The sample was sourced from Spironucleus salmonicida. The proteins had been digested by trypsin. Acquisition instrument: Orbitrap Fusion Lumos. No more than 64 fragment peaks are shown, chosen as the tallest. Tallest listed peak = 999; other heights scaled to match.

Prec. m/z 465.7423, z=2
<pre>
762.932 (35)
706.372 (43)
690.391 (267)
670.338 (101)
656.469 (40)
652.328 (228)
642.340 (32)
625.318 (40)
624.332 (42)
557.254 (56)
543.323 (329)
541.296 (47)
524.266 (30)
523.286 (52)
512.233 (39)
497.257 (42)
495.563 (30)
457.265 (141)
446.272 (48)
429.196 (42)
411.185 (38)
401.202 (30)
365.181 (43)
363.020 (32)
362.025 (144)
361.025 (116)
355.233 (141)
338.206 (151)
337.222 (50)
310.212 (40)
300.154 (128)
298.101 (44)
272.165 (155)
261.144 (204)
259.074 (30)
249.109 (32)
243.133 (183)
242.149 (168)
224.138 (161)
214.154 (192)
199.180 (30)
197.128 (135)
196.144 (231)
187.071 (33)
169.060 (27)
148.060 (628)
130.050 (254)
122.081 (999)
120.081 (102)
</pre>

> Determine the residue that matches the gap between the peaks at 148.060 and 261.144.
The residue mass of leucine or isoleucine (L/I) is 113.084, which matches the gap of 113.084.

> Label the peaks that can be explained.
148.06 (y1) | 261.14 (y2) | 242.15 (b2) | 355.23 (b3) | 541.30 (b5) | 670.34 (b6) | 130.05 (y1-H2O) | 243.13 (y2-H2O) | 429.20 (y4-H2O) | 224.14 (b2-H2O) | 337.22 (b3-H2O) | 338.21 (b3-NH3) | 523.29 (b5-H2O) | 524.27 (b5-NH3) | 652.33 (b6-H2O) | 214.15 (a2) | 642.34 (a6) | 169.06 (int. EG-H2O) | 187.07 (int. EG) | 300.15 (int. LEG)

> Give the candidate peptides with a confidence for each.
QLLEGELE (secure, 99%)

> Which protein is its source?
Uncharacterized protein (SS50377_12664, V6LSD0), residues 998 to 1005.

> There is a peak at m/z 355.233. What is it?
The peak at m/z 355.233 is b3: the first 3 residues (QLL), charge 1+.

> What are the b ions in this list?
b2, b3, b5 and b6.